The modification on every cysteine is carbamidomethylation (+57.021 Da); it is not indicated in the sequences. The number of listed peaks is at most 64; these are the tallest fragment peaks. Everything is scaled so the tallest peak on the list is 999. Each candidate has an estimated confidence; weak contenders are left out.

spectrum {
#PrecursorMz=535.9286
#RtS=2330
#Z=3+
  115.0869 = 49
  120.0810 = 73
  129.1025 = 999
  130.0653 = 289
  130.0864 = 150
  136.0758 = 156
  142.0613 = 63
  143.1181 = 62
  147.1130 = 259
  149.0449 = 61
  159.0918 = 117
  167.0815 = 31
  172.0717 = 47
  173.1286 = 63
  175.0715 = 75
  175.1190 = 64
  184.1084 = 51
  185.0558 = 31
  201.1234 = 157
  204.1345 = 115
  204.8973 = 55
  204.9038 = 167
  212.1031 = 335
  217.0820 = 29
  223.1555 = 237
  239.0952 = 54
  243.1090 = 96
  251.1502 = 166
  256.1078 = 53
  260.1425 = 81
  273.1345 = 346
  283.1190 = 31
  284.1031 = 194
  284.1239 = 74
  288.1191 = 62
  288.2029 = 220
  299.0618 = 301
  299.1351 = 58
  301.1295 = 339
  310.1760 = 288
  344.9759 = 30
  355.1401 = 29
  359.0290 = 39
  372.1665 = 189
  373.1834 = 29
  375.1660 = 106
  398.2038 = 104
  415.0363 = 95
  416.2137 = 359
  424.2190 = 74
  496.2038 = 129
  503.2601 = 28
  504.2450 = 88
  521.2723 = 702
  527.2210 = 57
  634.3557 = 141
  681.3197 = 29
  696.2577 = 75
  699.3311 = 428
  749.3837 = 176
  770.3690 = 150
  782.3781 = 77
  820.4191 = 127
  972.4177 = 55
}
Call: MKPNSGNGADLPNYK
Chance of being right: 0.99
Modified residues: none; Formula: C68H108N20O23S; Calculated monoisotopic mass: 1604.7617 Da; Mass error: +1.4 ppm; Share of listed intensity explained: 39%; Backbone bonds with an ion: 8 of 14; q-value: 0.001; Neutral mass: 1604.764 Da; Residues the ladder does not order: M1-K2, P3-G8
Explained peaks:
y_1	147.1130
y_2	310.1760
y_3	424.2190
y_4	521.2723
y_5	634.3557
y_6	749.3837
y_7	820.4191
b_2	260.1425
b_10	972.4177
y_1-H2O	129.1025
y_1-NH3	130.0864
y_4-H2O	503.2601
y_4-NH3	504.2450
int. NGA	243.1090
int. PNS	299.1351
int. PNY	375.1660
int. PNSGNG	527.2210
immonium Y	136.0758

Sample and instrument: The protease used was trypsin. MS instrument: Q Exactive.